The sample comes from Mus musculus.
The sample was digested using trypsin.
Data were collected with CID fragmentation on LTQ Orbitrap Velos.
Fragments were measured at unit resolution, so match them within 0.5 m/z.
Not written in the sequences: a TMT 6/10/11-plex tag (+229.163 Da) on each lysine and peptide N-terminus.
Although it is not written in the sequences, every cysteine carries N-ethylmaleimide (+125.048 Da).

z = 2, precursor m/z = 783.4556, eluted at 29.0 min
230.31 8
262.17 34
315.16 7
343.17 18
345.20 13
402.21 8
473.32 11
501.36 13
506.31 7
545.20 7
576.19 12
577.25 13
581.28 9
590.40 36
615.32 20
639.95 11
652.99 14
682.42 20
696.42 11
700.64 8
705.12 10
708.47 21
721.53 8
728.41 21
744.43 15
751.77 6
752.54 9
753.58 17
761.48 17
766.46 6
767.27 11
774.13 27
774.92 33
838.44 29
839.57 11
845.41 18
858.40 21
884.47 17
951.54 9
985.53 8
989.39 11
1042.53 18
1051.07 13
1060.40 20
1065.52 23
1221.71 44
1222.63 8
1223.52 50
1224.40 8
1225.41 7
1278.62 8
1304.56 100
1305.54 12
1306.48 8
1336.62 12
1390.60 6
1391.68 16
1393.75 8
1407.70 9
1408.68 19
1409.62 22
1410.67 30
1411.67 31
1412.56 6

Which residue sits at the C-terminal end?
Arginine, symbol R.

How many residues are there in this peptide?
Residues: 13.

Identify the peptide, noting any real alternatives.
DGVNLGVTGHVLR - very strong

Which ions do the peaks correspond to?
y12 (1221.71), b10++ (590.40), y8 (838.44), y10 (1065.52), b5 (728.41), b4 (615.32), y6 (682.42), b9 (1042.53), b7 (884.47), b12 (1391.68), b3 (501.36), b1 (345.20), y8 13C (839.57), b12++ (696.42), a3 (473.32), b11++ (639.95), y9 (951.54), y5 (581.28), b2 (402.21), b8 (985.53), b11 (1278.62), y12 13C (1222.63), y4-H2O (506.31)

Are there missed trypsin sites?
Zero.

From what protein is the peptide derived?
Sialoadhesin (Siglec1, Q62230), residues 280 to 292.

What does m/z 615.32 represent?
m/z 615.32 is b4: the first 4 residues (DGVN), charge 1+.